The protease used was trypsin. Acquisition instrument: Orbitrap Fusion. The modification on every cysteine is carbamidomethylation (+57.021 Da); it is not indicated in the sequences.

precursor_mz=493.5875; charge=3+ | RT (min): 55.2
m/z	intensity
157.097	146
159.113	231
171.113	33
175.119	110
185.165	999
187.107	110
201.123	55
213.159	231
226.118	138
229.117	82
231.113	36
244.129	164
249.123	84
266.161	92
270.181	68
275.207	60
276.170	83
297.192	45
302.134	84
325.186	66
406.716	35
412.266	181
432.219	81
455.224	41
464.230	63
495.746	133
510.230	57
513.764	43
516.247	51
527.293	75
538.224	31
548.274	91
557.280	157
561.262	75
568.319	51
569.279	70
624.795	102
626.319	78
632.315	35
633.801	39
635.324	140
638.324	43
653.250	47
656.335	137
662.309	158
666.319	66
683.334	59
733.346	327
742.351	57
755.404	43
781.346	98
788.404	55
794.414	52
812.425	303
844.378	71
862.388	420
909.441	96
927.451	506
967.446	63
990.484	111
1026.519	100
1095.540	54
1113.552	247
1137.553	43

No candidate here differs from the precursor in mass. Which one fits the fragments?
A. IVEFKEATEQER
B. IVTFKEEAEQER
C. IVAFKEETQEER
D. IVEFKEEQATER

IVEFKEATEQER, choice A.

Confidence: 0.99
Fragment matches:
* 185.165 = a2
* 862.388 = y7
* 733.346 = y6
* 213.159 = b2
* 662.309 = y5
* 495.746 = y8++
* 990.484 = y8
* 175.119 = y1
* 624.795 = y10-H2O++
* 302.134 = int EAT
* 432.219 = y3
* 561.262 = y4
* 844.378 = y7-H2O
* 569.279 = y9++
* 683.334 = y11++
* 1137.553 = y9
* 633.801 = y10++